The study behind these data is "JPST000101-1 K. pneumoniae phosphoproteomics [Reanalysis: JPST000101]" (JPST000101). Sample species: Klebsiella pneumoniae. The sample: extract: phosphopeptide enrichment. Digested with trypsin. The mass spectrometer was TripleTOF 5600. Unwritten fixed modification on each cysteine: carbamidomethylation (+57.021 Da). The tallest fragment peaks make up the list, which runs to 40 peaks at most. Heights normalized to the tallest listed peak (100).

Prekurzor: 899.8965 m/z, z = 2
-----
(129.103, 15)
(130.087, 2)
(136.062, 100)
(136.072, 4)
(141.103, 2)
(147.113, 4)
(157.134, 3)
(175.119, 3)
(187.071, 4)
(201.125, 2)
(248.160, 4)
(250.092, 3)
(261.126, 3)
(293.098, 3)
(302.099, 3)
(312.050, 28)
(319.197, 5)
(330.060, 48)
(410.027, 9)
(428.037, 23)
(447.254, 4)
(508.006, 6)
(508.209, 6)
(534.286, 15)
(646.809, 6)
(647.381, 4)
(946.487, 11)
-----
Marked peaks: y1 +K 147.113, y2 +T 248.160, y3 +A 319.197, y5 +GA 447.254, y6 +S 534.286, y11 946.487, y1-NH3 130.087, a2 129.103
Match: GVGEDIS(ph)DGGNAISGAATK
Probability correct: 0.90
Explained intensity: 19%; Bond coverage: 6 of 18; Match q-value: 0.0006; Order not shown by the fragments: G1-D8, G9-I13, G15-A16